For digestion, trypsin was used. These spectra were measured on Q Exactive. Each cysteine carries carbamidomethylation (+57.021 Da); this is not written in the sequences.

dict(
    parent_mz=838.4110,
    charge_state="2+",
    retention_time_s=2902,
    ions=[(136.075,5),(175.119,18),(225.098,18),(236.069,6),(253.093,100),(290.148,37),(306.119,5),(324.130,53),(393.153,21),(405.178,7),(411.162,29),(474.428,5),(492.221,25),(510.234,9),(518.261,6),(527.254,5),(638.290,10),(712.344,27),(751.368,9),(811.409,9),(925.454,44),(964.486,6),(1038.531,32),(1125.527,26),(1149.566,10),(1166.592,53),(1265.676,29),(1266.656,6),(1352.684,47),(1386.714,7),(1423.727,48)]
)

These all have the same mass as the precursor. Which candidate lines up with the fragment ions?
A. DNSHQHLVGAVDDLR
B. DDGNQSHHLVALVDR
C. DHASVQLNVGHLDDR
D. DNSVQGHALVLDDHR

C fits best.

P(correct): 99%
Interpreted peaks: 175.119 = y1 | 290.148 = y2 | 405.178 = y3 | 518.261 = y4 | 712.344 = y6 | 811.409 = y7 | 925.454 = y8 | 1038.531 = y9 | 1166.592 = y10 | 1265.676 = y11 | 1352.684 = y12 | 1423.727 = y13 | 253.093 = b2 | 324.130 = b3 | 411.162 = b4 | 510.234 = b5 | 638.290 = b6 | 751.368 = b7 | 964.486 = b9 | 1149.566 = y10-NH3 | 306.119 = b3-H2O | 393.153 = b4-H2O | 492.221 = b5-H2O | 225.098 = a2